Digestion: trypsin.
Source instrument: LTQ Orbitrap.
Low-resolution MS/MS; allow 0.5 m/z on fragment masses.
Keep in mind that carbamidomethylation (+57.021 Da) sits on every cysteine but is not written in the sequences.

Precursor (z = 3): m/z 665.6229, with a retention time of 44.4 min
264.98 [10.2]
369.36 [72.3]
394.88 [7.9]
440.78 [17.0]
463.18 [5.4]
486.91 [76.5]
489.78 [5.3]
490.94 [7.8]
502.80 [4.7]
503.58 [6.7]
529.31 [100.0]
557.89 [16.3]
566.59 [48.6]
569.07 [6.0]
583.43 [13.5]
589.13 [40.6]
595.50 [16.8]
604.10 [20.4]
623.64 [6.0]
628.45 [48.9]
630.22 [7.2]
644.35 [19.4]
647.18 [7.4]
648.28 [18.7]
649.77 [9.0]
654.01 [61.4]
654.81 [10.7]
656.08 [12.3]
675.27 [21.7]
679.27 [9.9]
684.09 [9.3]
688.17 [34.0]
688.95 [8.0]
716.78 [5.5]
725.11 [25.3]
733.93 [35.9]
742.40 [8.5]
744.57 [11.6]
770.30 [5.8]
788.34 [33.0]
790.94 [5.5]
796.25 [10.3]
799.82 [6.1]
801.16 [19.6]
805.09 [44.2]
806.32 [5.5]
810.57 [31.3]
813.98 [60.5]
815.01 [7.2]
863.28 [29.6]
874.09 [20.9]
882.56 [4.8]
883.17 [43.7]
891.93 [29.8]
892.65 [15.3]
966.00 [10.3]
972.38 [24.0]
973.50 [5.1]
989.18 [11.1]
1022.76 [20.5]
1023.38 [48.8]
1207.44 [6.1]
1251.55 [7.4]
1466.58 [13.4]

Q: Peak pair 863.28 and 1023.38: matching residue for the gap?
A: The residue mass of cysteine (C) with carbamidomethylation is 160.03, which matches the gap of 160.10.

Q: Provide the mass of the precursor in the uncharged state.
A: In daltons, 1993.847, from (m/z − 1.00728) × 3.

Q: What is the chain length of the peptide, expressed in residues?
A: A total of 17 residues.

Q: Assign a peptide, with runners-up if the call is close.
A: LVYNGNSDCPSCVCPPR
Probability: 99%

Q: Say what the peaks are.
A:
ion	m/z
y(3)	369.36
y(6)^2	394.88
y(8)^2	486.91
y(4)	529.31
y(9)-H2O^2	557.89
y(9)^2	566.59
b(11)-H2O^2	595.50
b(11)^2	604.10
y(5)	628.45
b(6)-NH3	644.35
b(12)-H2O^2	675.27
b(12)^2	684.09
y(12)^2 or b(13)-H2O^2	725.11
b(13)^2	733.93
y(13)-H2O^2	744.57
y(6)-H2O	770.30
y(6)	788.34
b(14)-H2O^2	805.09
y(14)^2	810.57
b(14)^2	813.98
b(8)	863.28
y(15)^2	891.93
y(8)	972.38
y(8) isotope	973.50
b(9)	1023.38
b(11)	1207.44
b(13)	1466.58

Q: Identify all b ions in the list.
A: b8, b9, b11, b12, b13 and b14.

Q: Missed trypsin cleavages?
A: No, none.

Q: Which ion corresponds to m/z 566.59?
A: The peak at m/z 566.59 is y(9)^2: the last 9 residues (CPSCVCPPR), charge 2+.

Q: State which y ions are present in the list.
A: y3, y4, y5, y6, y8, y9, y14 and y15.